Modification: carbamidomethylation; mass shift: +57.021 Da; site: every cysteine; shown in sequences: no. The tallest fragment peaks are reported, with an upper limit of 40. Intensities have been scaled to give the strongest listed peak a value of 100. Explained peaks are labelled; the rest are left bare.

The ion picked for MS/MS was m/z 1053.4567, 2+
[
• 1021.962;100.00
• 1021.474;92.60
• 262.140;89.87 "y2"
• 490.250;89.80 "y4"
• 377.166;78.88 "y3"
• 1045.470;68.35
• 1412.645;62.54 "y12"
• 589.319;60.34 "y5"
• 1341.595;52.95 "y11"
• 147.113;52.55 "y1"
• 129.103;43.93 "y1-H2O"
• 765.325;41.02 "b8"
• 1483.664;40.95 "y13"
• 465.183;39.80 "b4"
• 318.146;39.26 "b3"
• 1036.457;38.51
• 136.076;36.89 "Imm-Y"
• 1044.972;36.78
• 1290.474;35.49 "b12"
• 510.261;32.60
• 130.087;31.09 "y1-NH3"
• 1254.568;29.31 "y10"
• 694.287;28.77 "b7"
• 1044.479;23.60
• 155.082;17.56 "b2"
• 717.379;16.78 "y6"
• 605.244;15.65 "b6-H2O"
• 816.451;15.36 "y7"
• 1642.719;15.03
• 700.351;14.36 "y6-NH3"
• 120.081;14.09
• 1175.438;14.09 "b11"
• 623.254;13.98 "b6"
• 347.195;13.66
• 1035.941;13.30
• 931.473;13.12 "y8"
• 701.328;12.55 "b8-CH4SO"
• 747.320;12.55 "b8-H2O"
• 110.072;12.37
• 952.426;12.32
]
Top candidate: PGYM(ox)GTAASCYDVQVIDDK
Probability: 90%
Mods: oxidation on M4; Molecular formula: C89H136N22O33S2; Error: -4.4 ppm; Backbone bonds with an ion: 15 of 18; Measured neutral mass: 2104.899 Da; Order not shown by the fragments: P1-G2, G5-T6, C10-Y11

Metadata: The sample material stems from Homo sapiens. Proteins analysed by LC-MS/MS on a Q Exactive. The sample: method: Q Exactive, LC-MS/MS. The protease used was trypsin. The spectra were recorded with HCD fragmentation.